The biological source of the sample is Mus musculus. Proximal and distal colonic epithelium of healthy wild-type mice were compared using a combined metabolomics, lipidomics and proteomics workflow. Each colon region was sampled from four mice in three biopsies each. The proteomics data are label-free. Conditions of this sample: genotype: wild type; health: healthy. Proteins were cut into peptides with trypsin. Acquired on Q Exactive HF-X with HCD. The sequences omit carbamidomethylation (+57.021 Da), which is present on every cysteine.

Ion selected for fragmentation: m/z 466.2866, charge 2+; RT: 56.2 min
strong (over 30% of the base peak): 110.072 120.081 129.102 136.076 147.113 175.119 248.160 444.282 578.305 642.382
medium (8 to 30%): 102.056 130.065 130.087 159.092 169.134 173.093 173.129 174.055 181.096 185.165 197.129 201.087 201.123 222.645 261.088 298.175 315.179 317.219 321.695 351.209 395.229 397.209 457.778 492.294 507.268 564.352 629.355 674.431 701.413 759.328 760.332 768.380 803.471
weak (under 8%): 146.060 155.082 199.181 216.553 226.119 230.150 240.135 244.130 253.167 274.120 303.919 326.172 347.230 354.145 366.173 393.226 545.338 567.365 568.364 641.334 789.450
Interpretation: KEIMLGLK (highly likely, 90%)
Formula: C42H78N10O11S
Calculated monoisotopic mass: 930.5572 Da
Precursor error: +1.5 ppm
Backbone bonds with an ion: 4 of 7
Source protein: Glutamine--fructose-6-phosphate aminotransferase [isomerizing] 1 (Gfpt1, P47856)
Residues: 520-527
Taxon: Mus musculus
Measured neutral mass: 930.559 Da
Order not shown by the fragments: I3-L5, G6-L7
Ions assigned:
  147.113 y1
  317.219 y3
  674.431 y6
  803.471 y7
  129.102 y1-18
  130.087 y1-17
  240.135 b2-18
  230.150 a2
  457.778 precursor-17^2
  102.056 imm(E)